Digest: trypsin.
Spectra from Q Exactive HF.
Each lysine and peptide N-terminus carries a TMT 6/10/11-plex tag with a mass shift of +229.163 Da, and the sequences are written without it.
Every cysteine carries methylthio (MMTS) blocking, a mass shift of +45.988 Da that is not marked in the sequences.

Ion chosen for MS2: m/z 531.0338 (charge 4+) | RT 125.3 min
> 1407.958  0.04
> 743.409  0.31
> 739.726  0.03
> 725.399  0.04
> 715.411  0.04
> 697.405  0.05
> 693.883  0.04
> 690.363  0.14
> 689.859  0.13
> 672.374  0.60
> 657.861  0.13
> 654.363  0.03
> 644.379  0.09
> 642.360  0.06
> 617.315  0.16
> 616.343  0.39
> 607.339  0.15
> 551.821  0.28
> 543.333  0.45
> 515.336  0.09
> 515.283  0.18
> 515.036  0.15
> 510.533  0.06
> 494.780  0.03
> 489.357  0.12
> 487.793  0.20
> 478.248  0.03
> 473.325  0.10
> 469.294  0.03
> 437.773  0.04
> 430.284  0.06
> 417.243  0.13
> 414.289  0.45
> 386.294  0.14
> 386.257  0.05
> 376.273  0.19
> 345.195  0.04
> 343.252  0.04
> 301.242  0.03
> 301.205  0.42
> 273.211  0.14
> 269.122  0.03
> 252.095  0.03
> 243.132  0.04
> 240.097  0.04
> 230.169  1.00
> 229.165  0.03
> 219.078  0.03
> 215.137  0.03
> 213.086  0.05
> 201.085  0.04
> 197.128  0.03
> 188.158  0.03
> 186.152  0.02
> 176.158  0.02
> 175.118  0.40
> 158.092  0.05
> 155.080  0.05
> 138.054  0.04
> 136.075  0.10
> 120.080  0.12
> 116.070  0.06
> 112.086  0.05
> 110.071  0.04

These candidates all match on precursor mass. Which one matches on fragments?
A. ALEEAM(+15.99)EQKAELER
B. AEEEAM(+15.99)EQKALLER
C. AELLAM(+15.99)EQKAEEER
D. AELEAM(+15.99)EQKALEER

Answer: A

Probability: 99%
Fragment assignments:
  175.118 y1
  417.243 y3
  617.315 y5
  487.793 y6++
  551.821 y7++
  616.343 y8++
  689.859 y9++
  301.205 b1
  414.289 b2
  543.333 b3
  672.374 b4
  743.409 b5
  158.092 y1-NH3
  607.339 y8-H2O++
  657.861 y9-CH4SO++
  654.363 b4-H2O
  725.399 b5-H2O
  273.211 a1
  386.294 a2
  515.336 a3
  644.379 a4
  715.411 a5
  515.036 prec-CH4SO++++
  201.085 int(EA)
  215.137 int(LE-CO)
  219.078 int(AM(+15.99))
  243.132 int(LE)
  112.086 R-NH3 immonium
  230.169 whole tag
  515.283 prec-CH4SO++++ isotope
  690.363 y9++ isotope